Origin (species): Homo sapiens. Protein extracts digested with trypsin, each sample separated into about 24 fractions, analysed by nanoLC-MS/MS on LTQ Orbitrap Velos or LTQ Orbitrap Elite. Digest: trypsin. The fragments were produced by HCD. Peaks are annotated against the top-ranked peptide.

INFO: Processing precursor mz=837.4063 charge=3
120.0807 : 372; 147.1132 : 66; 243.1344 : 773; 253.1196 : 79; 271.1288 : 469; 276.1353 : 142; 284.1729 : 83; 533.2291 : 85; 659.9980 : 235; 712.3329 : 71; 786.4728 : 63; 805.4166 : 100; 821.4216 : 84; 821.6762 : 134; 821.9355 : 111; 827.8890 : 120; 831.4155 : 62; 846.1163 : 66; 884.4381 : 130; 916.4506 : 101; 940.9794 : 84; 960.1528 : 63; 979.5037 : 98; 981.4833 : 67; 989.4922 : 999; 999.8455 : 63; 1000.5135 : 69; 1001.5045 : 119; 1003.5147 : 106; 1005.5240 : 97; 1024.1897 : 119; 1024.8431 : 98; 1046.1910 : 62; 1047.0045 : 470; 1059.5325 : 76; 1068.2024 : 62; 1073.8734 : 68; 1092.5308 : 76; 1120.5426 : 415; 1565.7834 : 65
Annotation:
y1+ +K 147.1132
y2+ +H 284.1729
y6+ 712.3329
y14++ 827.8890
y15++ +I 884.4381
y16++ +I 940.9794
y17++ +P 989.4922
y18++ +D 1047.0045
y19++ +F 1120.5426
b2+ +[Acetyl]-DL 271.1288
b4+ +FD 533.2291
b2-H2O+ 253.1196
a2+ 243.1344
precursor-H2O+++ 831.4155
imm F 120.0807
Assignment: [Acetyl]-DLFDPIIEDRHGGYKPSDEHK
ID confidence: strong, 90%
Elemental formula: C111H164N30O37; Precursor mass error: +3.9 ppm; Explained intensity: 65%; Bond coverage: 9 of 20; Source protein: Creatine kinase B-type (CKB, P12277); Location: 87-107; Protein's organism: Homo sapiens; Neutral mass: 2509.197 Da; Order taken from the database: D1-L2, E8-K15, P16-E19